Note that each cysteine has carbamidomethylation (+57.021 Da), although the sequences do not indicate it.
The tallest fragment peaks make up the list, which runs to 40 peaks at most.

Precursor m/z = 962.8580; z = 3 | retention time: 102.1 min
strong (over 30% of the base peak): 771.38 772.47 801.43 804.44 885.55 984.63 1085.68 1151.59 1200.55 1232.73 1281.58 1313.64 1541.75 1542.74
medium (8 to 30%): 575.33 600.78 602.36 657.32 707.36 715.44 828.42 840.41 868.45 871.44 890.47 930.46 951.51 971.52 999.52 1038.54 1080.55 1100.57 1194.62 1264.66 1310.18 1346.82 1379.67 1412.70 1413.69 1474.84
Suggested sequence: DVDPVRTTSNDIVEIFTVLGIEAVRK
Probability correct: 90%
Alternative assignments: none found
Elemental formula: C127H212N34O42
Error: +0.8 ppm
Bond coverage: 11 of 25
Species: Homo sapiens
Neutral mass: 2885.552 Da
Residues the ladder does not order: D1-D11, E22-K26
Peak assignments:
600.78  b11++
602.36  y5
657.32  b12++
715.44  y6
771.38  b14++
772.47  y7
885.55  y8
984.63  y9
1085.68  y10
1200.55  b11
1232.73  y11
1313.64  b12
1412.70  b13
1474.84  y13
1541.75  b14
1542.74  b14 isotope

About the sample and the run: Sampled organism(s): Homo sapiens. Recorded for this sample: strain: U2OS; treatment: hydroxyurea; time: 24 h; extract: His10-SUMO-2 conjugate purification (denaturing). Proteins were cut into peptides with trypsin. Fragmentation method: HCD.